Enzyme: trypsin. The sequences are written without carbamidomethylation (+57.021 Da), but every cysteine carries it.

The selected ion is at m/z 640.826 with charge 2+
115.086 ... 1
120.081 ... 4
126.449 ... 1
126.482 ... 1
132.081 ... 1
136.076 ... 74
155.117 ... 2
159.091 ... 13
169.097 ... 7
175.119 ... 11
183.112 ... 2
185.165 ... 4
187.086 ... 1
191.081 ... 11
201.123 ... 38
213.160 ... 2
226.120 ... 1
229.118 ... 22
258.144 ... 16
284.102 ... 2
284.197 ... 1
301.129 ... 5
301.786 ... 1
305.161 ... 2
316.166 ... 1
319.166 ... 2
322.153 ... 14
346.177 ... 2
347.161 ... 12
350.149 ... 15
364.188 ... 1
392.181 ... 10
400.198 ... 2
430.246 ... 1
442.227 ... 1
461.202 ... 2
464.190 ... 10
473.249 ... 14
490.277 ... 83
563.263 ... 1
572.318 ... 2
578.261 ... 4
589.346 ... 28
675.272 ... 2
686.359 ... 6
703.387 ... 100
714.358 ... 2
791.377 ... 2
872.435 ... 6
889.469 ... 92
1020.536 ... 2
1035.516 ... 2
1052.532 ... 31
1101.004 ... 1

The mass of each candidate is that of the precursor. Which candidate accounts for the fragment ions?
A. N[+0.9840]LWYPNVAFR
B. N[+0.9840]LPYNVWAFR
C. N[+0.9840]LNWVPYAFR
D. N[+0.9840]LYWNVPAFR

Choice D, N[+0.9840]LYWNVPAFR. b and y ion matches: 5 for A, 3 for B, 3 for C and 10 for D.

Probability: 98%
Peak annotations:
120.081,imm. F
136.076,imm. Y
159.091,imm. W
169.097,internal-PA
175.119,y1
201.123,a2
229.118,b2
301.129,internal-WN
305.161,y2-17
316.166,internal-PAF
322.153,internal-YW-28
350.149,internal-YW
364.188,a3
392.181,b3
400.198,internal-WNV
464.190,internal-YWN
473.249,y4-17
490.277,y4
563.263,internal-YWNV
572.318,y5-17
578.261,b4
589.346,y5
675.272,b5-17
686.359,y6-17
703.387,y6
791.377,b6
872.435,y7-17
889.469,y7
1052.532,y8